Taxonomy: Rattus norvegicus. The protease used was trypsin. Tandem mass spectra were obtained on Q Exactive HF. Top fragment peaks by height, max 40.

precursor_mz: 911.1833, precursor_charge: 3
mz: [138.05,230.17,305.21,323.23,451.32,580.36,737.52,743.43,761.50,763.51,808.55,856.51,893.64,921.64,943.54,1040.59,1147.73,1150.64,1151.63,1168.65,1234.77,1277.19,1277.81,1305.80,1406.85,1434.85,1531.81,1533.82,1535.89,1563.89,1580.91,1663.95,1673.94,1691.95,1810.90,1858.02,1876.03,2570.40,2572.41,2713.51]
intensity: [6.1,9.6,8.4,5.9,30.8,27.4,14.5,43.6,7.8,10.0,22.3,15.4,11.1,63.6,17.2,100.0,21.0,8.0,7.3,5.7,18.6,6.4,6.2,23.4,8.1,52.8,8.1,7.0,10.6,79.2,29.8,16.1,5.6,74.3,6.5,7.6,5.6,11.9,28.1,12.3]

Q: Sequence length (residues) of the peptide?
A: The peptide is 16 residues long.

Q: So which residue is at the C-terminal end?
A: Lysine, written K.

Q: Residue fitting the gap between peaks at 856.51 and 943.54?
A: Observed difference: 87.03. Matching residue: serine (S). Residue mass: 87.03.

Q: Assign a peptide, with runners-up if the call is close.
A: (tmtpro)-K(tmtpro)ALPESAEEQPSLYEK(tmtpro)
Assignment confidence: 0.99
Competing matches: none in contention

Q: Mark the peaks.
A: 305.21 -> whole tag, 451.32 -> y(1), 580.36 -> y(2), 737.52 -> b(1), 743.43 -> y(3), 808.55 -> b(2), 856.51 -> y(4), 893.64 -> a(3), 921.64 -> b(3), 943.54 -> y(5), 1040.59 -> y(6), 1147.73 -> b(5), 1150.64 -> y(7)-H2O, 1151.63 -> y(7)-NH3, 1168.65 -> y(7), 1234.77 -> b(6), 1277.81 -> a(7), 1305.80 -> b(7), 1406.85 -> a(8), 1434.85 -> b(8), 1535.89 -> a(9), 1563.89 -> b(9), 1663.95 -> a(10), 1673.94 -> b(10)-H2O, 1691.95 -> b(10), 1810.90 -> y(13), 1858.02 -> b(12)-H2O, 1876.03 -> b(12)

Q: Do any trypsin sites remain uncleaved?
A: 1 left uncut: after K1.